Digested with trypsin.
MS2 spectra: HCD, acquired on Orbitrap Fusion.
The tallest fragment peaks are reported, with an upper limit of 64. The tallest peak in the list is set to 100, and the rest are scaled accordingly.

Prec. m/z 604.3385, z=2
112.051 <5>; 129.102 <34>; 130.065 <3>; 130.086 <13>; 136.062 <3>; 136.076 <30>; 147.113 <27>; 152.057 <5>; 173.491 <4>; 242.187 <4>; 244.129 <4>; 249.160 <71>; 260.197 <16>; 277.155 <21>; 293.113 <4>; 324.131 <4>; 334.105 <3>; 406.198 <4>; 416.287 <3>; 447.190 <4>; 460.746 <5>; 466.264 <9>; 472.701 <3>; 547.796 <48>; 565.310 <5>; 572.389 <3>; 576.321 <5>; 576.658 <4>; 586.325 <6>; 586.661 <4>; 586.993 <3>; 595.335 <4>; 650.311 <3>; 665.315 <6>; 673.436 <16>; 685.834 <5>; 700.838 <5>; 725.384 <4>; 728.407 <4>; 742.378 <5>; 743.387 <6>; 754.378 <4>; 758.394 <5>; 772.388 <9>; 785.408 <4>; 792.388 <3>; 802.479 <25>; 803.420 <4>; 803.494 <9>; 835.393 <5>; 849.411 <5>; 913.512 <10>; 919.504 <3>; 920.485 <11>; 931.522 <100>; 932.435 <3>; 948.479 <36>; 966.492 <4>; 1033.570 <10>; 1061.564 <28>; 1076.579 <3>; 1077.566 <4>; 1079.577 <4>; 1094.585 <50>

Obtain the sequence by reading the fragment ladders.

The neutral mass of the precursor (m/z 604.3385, 2+) is 1206.662 Da.

We read the y series from the C-terminus, starting from water plus a proton (19.018):
y1 147.113: +128.095 = K
y2 260.197: +113.084 = L/I
y? 416.287: +156.090 = perhaps R, or G + V (order unknown)
y? 572.389: +156.102 = R
y? 673.436: +101.047 = T
y? 802.479: +129.043 = E
y? 931.522: +129.043 = E
y? 1094.585: +163.063 = Y
From: last y ion; to: whole peptide (MH+); difference: 113.08 = L/I

b ions read from the N-terminal end; the starting point is a proton (1.007):
b2 277.155: +276.148 = perhaps L/I + Y (order unknown)
b3 406.198: +129.043 = E
b? 792.388: +386.190 = an unread stretch
b? 849.411: +57.023 = G
b? 948.479: +99.068 = V
b? 1061.564: +113.085 = L/I
MH+ minus water minus the last b ion: 128.10 = K

matched_peptide = IYEETRGVLK; calculated_mass = 1206.661 Da. Caveat: nothing in these steps tells L from I.

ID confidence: very high
Fragment assignments: y1-H2O 129.102, y1-NH3 130.086, imm(Y) 136.076, y1 147.113, y2-H2O 242.187, a2 249.160, y2 260.197, b2 277.155, int YE 293.113, b3 406.198, y4 416.287, y8^2+ 466.264, y9^2+ 547.796, y5 572.389, prec-H2O^2+ 595.335, y6 673.436, b6 792.388, y7 802.479, b7 849.411, y8-H2O 913.512, a8 920.485, y8 931.522, b8 948.479, a9 1033.570, b9 1061.564, y9-H2O 1076.579, y9-NH3 1077.566, y9 1094.585